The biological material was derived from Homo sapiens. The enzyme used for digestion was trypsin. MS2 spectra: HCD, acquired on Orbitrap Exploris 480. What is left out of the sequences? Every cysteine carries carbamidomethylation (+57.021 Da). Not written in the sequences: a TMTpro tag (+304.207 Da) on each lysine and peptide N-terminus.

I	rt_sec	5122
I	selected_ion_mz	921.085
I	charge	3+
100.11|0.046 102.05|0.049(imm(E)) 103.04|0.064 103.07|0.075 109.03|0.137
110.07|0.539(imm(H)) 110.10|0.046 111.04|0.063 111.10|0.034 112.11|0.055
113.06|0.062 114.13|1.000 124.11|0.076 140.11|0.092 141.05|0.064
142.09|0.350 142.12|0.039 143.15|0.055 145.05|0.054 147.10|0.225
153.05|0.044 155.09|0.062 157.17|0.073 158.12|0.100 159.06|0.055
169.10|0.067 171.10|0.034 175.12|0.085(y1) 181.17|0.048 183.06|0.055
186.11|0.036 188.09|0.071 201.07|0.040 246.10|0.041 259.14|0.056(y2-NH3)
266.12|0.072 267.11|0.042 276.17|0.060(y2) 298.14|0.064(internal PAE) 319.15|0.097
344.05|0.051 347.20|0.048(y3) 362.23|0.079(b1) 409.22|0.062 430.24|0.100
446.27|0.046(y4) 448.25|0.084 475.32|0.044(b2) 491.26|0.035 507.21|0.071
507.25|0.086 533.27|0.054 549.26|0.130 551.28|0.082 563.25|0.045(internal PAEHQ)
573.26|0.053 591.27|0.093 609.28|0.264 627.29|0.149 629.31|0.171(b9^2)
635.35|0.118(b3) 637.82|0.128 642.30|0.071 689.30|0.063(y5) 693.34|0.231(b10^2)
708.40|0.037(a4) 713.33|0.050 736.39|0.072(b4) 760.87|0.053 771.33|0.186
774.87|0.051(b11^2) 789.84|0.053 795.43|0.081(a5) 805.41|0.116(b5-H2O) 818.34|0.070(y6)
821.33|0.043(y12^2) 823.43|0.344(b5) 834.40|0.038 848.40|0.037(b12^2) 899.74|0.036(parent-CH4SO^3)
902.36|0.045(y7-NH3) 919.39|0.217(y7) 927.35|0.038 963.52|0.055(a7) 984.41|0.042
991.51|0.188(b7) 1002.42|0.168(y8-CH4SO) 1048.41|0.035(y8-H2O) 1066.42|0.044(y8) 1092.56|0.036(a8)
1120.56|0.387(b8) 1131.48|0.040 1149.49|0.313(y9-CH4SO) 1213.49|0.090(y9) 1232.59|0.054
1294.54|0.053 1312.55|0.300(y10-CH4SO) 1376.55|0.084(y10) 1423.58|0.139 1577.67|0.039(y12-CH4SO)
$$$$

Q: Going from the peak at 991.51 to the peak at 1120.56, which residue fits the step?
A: Taking the difference yields 129.05, in agreement with glutamate (E), residue mass 129.04.

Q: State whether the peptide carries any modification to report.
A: Yes, the peptide has oxidation on M13 and phosphorylation on Y16.

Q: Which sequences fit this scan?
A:
- GLCTSPAEHQYFM[+15.9949]TEY[+79.9663]VATR - 0.99

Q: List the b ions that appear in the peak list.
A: b1, b2, b3, b4, b5, b7, b8, b9, b10, b11 and b12.

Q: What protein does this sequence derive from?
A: Mitogen-activated protein kinase 7 (MAPK7, Q13164), residues 206 to 225.

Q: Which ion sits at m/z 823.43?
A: Assignment for m/z 823.43: b5, i.e. the first 5 residues (GLCTS), charge 1+.